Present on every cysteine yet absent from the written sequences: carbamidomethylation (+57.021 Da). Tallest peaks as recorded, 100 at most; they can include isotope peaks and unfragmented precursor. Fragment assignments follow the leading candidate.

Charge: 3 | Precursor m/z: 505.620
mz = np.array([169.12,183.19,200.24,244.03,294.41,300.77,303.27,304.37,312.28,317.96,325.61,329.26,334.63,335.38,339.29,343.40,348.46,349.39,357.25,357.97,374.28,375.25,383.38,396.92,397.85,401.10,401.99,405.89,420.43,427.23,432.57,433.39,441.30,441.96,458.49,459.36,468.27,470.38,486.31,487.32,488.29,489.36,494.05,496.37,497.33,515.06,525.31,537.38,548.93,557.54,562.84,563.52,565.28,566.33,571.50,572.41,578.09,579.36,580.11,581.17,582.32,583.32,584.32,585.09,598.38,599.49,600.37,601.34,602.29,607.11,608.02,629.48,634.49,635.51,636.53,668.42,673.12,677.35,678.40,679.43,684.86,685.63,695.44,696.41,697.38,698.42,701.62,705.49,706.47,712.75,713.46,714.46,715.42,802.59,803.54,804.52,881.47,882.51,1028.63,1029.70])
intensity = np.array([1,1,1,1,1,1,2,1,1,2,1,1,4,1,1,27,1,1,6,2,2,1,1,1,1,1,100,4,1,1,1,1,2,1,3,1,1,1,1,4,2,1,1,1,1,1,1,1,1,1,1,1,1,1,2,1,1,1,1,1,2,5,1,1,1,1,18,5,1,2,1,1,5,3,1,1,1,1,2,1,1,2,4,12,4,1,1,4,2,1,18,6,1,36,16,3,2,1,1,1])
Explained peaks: [(401.99, "y8(2+)"), (802.59, "y8"), (713.46, "b7"), (600.37, "b6"), (803.54, "y8 M+1"), (696.41, "b7-NH3"), (714.46, "b7 M+1"), (634.49, "y6"), (601.34, "b6 M+1"), (583.32, "b6-NH3"), (405.89, "b8(2+)"), (697.38, "b7-NH3 M+1"), (705.49, "y7"), (487.32, "y5"), (695.44, "b7-H2O"), (458.49, "y9(2+)"), (607.11, "b12(2+)"), (488.29, "y5 M+1"), (706.47, "y7 M+1"), (584.32, "b6-NH3 M+1")]
First choice: IGSVENIPAFIAGVK
Est. probability: 0.99
Also possible: none close
Mods: none; Chemical formula: C70H115N17O20; Calculated monoisotopic mass: 1513.8504 Da; Bond coverage: 6 of 14; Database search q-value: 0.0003; Taxon: Chlamydomonas reinhardtii

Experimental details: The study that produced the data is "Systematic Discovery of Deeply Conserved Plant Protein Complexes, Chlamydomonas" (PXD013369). The sample was sourced from Chlamydomonas reinhardtii. Conditions of this sample: run type: fraction series; strain: UTEX 2337 (cell wall-less); material: whole cells; extract: nuclear extract (CelLytic PN kit); method: size exclusion fractionation (BioSep-SEC-s4000), Orbitrap Fusion; fraction: 34. Digested with trypsin. Fragment tolerance: 0.5 m/z.